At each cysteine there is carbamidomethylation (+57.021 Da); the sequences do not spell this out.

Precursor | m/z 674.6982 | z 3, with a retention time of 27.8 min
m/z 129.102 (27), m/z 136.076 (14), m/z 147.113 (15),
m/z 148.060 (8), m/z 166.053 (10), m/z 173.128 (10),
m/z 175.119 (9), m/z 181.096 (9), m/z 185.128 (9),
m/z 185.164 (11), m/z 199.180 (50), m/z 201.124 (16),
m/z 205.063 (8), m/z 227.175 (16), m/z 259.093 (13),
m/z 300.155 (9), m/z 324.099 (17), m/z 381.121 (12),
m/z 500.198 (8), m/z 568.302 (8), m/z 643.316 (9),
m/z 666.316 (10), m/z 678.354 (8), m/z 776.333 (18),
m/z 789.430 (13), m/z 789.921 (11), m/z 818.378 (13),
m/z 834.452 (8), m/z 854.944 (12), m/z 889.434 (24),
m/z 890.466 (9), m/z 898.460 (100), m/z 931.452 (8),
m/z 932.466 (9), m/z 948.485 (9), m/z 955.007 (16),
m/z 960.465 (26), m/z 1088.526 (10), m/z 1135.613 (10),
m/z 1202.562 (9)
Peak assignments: {"y15^2": 898.460, "a2": 199.180, "y1-18": 129.102, "y16^2": 955.007, "b2": 227.175, "y1": 147.113, "imm Y": 136.076, "y13^2": 789.430, "y14^2": 854.944}
Peptide candidates:
1) LLSMQQARETAVQQYKK (prob. 0.90)
Calculated mass: 2021.0728 Da; Bond coverage: 5 of 16; Precursor neutral mass: 2021.073 Da

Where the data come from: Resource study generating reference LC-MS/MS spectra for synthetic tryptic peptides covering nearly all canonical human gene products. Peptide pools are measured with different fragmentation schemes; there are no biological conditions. Sample details: run type: standard. Acquired with HCD fragmentation. These are synthetic peptides, not a digest.